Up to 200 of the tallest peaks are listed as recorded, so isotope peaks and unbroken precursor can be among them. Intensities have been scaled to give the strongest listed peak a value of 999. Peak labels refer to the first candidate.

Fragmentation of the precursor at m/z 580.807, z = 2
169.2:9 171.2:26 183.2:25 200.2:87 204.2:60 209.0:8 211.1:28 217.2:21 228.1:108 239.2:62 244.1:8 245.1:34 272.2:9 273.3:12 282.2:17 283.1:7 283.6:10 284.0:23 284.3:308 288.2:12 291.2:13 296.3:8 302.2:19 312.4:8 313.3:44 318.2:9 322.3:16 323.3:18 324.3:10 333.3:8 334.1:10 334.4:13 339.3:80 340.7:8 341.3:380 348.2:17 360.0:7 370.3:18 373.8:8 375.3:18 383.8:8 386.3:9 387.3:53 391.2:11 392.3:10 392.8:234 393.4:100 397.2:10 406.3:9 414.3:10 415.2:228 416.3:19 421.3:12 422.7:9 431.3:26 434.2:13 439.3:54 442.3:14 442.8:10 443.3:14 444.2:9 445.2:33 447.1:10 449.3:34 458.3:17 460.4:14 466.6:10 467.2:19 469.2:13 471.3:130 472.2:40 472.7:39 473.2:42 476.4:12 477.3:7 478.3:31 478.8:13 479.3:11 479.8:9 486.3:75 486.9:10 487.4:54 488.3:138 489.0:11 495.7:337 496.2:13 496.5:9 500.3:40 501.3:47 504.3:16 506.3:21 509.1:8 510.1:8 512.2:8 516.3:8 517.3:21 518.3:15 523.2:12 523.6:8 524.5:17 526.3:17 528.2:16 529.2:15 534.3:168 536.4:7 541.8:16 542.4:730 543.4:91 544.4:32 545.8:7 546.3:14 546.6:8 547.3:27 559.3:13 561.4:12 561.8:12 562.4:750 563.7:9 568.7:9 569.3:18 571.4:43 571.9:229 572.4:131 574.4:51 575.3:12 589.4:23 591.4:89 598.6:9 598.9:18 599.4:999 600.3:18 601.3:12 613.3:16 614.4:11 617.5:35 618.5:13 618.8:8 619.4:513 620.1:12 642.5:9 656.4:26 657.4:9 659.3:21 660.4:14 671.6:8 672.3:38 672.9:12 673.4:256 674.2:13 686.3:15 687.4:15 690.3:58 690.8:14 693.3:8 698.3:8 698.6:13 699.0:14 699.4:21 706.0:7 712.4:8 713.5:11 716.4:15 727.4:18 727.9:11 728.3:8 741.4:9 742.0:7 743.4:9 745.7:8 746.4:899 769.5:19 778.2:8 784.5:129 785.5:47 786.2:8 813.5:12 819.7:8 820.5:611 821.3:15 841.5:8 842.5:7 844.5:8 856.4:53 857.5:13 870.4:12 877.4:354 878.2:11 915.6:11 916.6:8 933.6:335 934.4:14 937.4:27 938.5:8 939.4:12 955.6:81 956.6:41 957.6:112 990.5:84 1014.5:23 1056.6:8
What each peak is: 204.2 -> y2 +GK | 445.2 -> y5 +PGS | 542.4 -> y6 +P | 599.4 -> y7 +G | 746.4 -> y8 +F | 877.4 -> y9 +M | 439.3 -> y9++ | 990.5 -> y10 +L | 495.7 -> y10++ | 171.2 -> b2 +GI | 284.3 -> b3 +L | 415.2 -> b4 +M | 562.4 -> b5 +F | 619.4 -> b6 +G | 957.6 -> b10 | 1014.5 -> b11 +G | 387.3 -> a4 | 534.3 -> a5 | 571.9 -> p-H2O++ | 416.3 -> b4 13C | 543.4 -> y6 13C | 600.3 -> y7 13C
Candidates:
  GILMFGPPGSGK 99%
Chemical formula: C53H85N13O14S
Monoisotopic mass: 1159.6060 Da
Cleavages seen: 8 of 11
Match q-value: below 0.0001
From protein: Cell division cycle protein 48 (AB1Y20_016926, A0AB34ICJ4)
Protein positions: 213-224
Measured neutral mass: 1159.599 Da
Residues the ladder does not order: G1-I2, P8-S10

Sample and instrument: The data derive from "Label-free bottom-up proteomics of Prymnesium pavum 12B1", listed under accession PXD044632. Sample origin: Prymnesium parvum. Sample conditions: strain: 12B1; material: lyophilized cell pellet; extract: tryptic peptides (urea/SDS lysate). Peptides were produced with trypsin as the protease. Which instrument and fragmentation? Orbitrap Fusion and CID. MS2 resolution: low (0.5 m/z tolerance).